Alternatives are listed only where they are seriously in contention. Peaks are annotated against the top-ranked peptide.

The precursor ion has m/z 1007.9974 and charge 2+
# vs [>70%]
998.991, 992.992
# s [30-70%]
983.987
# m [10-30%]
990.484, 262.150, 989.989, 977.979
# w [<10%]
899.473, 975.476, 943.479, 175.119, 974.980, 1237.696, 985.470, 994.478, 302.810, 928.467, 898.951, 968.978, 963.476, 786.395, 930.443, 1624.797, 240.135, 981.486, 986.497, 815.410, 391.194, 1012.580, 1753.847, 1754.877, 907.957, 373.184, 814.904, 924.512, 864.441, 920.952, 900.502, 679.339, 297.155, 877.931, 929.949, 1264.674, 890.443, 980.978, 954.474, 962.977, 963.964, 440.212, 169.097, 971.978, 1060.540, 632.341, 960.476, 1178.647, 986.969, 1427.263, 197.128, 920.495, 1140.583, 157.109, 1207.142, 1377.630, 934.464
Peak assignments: none
Proposed sequence: unknown

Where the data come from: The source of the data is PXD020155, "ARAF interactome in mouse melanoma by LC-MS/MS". The sample was obtained from Mus musculus. Sample details: strain: NRAS-mutated mouse melanoma cells; material: cultured melanoma cells; medium: HAM F-12 with 10% fetal bovine serum; extract: anti-ARAF immunoprecipitation, on-bead tryptic digest. For digestion, trypsin was used. Setup: Q Exactive HF-X, HCD.